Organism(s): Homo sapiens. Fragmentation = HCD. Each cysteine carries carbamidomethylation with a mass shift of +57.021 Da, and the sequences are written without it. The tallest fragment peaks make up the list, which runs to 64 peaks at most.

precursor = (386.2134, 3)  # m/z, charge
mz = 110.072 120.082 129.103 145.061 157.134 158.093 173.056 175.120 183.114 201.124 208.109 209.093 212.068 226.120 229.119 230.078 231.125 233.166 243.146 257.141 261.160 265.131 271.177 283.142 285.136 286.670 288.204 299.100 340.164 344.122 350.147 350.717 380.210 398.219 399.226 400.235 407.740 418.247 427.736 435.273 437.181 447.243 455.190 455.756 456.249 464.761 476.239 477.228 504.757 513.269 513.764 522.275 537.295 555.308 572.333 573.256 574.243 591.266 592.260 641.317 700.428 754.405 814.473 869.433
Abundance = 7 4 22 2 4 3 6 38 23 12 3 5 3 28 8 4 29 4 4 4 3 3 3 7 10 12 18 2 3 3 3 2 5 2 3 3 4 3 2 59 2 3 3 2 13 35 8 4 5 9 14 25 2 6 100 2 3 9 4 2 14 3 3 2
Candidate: LDGGNKHFLR
Estimated confidence: 0.99
Calculated monoisotopic mass: 1155.6149 Da
Cleavages seen: 8 of 9
Protein: Melanocyte protein PMEL (PMEL, P40967)
Location: 225-234
Observed mass: 1155.618 Da
Order taken from the database: none
Peaks accounted for:
y1 175.120
y2 288.204
y3 435.273
y4 572.333
y4++ 286.670
y5 700.428
y5++ 350.717
y6 814.473
y6++ 407.740
y8++ 464.761
y9++ 522.275
b2 229.119
b8 869.433
y1-NH3 158.093
y2-NH3 271.177
y3-NH3 418.247
y4-NH3 555.308
y6-NH3++ 399.226
y7-NH3++ 427.736
y8-NH3++ 456.249
y9-H2O++ 513.269
y9-NH3++ 513.764
a2 201.124
precursor-H2O+++ 380.210
internal-DG-CO 145.061
internal-DG 173.056
internal-DGG 230.078
internal-FL-CO 233.166
internal-NK 243.146
internal-HF-CO 257.141
internal-FL 261.160
internal-HF 285.136
internal-DGGN 344.122
internal-HFL 398.219
imm. H 110.072
imm. F 120.082